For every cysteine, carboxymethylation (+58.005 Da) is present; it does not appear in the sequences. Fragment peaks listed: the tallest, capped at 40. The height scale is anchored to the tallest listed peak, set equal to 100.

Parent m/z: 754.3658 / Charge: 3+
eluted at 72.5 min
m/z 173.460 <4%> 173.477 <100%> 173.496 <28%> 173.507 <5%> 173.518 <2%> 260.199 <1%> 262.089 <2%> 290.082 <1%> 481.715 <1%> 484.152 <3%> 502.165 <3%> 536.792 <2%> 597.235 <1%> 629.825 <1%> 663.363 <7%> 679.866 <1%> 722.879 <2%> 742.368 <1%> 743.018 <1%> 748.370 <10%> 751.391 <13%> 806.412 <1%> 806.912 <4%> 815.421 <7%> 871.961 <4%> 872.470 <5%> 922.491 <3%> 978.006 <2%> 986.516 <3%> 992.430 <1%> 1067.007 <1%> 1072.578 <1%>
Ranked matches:
1) QCQTLQGSVADAEQRGEAALK | 0.99
Monoisotopic mass: 2260.0754 Da; Precursor error: +0.1 ppm; Explained intensity: 30%; Observed mass: 2260.076 Da; Order not fixed by the main ion series: S8-V9, A10-D11, A12-A19, L20-K21
Ions assigned: 751.39 [y15++] | 748.37 [precursor-H2O+++] | 815.42 [y16++] | 872.47 [y17++ 13C] | 871.96 [y17++] | 806.91 [y16-NH3++] | 922.49 [y18++] | 986.52 [y19++] | 502.17 [b4-NH3] | 978.01 [y19-NH3++] | 536.79 [y10++] | 722.88 [y14++] | 262.09 [a2] | 806.41 [y16-H2O++] | 1067.01 [y20++] | 629.83 [y12++] | 290.08 [b2] | 260.20 [y2] | 1072.58 [y10]

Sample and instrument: Sample organism: Sus scrofa. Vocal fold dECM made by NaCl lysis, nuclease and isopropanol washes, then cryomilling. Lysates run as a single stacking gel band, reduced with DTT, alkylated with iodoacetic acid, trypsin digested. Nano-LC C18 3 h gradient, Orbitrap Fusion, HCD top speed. Conditions of this sample: material: vocal fold; treatment: native (not decellularized). The peptides come from proteins digested with trypsin. Note that the instrument was Orbitrap Fusion.